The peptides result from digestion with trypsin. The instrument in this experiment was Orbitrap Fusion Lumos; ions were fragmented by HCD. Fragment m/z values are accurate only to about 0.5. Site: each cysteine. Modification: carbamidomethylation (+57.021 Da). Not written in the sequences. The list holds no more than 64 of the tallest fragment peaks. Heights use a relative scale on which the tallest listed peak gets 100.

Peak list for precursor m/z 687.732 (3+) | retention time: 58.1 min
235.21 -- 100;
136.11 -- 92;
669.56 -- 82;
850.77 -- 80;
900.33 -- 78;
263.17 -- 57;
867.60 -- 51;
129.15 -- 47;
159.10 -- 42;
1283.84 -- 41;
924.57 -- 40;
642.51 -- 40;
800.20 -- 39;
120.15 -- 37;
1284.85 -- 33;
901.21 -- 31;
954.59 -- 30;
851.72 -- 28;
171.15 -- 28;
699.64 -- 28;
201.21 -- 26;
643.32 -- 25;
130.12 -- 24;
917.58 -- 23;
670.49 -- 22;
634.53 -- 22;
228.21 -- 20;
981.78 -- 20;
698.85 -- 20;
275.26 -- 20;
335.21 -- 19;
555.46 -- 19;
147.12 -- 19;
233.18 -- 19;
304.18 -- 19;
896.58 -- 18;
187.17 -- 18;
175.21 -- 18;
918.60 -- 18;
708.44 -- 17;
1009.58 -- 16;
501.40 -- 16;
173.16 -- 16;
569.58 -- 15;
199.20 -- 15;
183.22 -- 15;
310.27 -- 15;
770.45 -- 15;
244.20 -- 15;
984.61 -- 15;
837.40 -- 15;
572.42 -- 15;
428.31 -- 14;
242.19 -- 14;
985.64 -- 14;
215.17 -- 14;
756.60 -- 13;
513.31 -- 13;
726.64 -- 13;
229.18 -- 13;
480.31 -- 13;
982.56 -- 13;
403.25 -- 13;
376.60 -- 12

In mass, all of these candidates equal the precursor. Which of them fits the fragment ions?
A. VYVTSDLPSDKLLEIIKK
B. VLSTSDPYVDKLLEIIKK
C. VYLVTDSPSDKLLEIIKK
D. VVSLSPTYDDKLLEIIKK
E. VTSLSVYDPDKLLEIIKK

Candidate A, VYVTSDLPSDKLLEIIKK. Matched b and y fragment ions: 15 for A, 8 for B, 12 for C, 8 for D and 8 for E.

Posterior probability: 99%
Matched peaks:
147.12,y(1) +K
275.26,y(2) +K
501.40,y(4) +II
984.61,y(8)
1283.84,y(11) +PSD
642.51,y(11)(2+)
698.85,y(12)(2+) +L
756.60,y(13)(2+) +D
800.20,y(14)(2+) +S
850.77,y(15)(2+) +T
900.33,y(16)(2+) +V
981.78,y(17)(2+) +Y
263.17,b(2) +VY
837.40,b(15)(2+)
129.15,y(1)-18
235.21,a(2)
136.11,imm(Y)
1284.85,y(11) M+1